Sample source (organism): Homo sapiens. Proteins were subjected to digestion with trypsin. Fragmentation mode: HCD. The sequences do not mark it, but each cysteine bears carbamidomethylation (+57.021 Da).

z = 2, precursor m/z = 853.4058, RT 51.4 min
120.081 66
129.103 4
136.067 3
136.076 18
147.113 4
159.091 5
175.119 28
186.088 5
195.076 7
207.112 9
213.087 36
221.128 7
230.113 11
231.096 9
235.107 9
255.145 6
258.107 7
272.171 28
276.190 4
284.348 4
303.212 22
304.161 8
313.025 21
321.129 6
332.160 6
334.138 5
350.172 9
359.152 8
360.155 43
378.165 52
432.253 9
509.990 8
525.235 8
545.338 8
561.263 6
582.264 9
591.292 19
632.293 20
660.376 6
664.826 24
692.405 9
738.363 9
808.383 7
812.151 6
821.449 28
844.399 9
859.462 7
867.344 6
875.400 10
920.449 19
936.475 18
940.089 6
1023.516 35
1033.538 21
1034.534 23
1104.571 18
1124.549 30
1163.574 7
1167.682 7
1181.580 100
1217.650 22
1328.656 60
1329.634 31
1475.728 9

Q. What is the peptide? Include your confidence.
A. {"[+42.0106]-STFFGTSDEFIEKR": 0.99}

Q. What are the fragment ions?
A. {"120.08": "imm F", "175.12": "y1", "213.09": "b2-H2O", "231.10": "b2", "303.21": "y2", "350.17": "a3", "360.16": "b3-H2O", "378.17": "b3", "432.25": "y3", "525.24": "b4", "545.34": "y4", "582.26": "b5", "591.29": "y10(2+)", "664.83": "y11(2+)", "692.41": "y5", "738.36": "y12(2+)", "821.45": "y6", "844.40": "p-H2O(2+)", "867.34": "b8-H2O", "936.48": "y7", "1023.52": "y8", "1124.55": "y9", "1163.57": "y10-H2O", "1181.58": "y10", "1328.66": "y11", "1475.73": "y12"}

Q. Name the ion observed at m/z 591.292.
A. The ion at m/z 591.292 is y10(2+), corresponding to the last 10 residues (GTSDEFIEKR), charge 2+.

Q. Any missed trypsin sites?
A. The number of missed sites is 1: after K13.

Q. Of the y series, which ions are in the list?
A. y1, y2, y3, y4, y5, y6, y7, y8, y9, y10, y11 and y12.